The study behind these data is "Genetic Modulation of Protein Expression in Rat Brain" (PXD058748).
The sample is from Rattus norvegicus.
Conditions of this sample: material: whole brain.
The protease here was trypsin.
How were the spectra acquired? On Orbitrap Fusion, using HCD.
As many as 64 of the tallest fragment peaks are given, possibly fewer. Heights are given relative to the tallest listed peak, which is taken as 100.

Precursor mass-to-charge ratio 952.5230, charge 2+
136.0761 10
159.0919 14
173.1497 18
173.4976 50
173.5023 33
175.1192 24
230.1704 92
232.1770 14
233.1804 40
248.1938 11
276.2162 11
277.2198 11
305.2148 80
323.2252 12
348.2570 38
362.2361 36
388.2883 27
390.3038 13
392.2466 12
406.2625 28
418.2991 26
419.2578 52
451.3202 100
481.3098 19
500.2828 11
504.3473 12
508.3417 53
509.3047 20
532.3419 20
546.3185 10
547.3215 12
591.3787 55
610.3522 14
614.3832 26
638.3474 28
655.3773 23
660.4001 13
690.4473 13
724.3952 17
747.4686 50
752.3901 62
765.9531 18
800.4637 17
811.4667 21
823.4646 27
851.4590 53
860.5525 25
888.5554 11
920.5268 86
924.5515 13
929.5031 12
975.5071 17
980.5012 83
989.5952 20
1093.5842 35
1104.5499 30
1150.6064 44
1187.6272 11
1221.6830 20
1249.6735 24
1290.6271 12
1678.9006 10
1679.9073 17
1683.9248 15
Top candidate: (+304.21)-GFENVELGVM(+15.99)GK(+304.21) (firm)
Chemical formula: C72[13C]14H140N16[15N]4O25S
Theoretical neutral mass: 1903.0370 Da
Share of listed intensity explained: 56%
Cleavages seen: 11 of 11
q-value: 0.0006
Peak assignments: 451.3202 = y1, 508.3417 = y2, 655.3773 = y3, 811.4667 = y5, 924.5515 = y6, 362.2361 = b1, 509.3047 = b2, 638.3474 = b3, 752.3901 = b4, 851.4590 = b5, 980.5012 = b6, 1093.5842 = b7, 1150.6064 = b8, 1249.6735 = b9, 591.3787 = y3-CH4SO, 690.4473 = y4-CH4SO, 747.4686 = y5-CH4SO, 860.5525 = y6-CH4SO, 989.5952 = y7-CH4SO, 481.3098 = a2, 610.3522 = a3, 724.3952 = a4, 823.4646 = a5, 1221.6830 = a9, 920.5268 = prec-CH4SO²⁺, 305.2148 = intact tag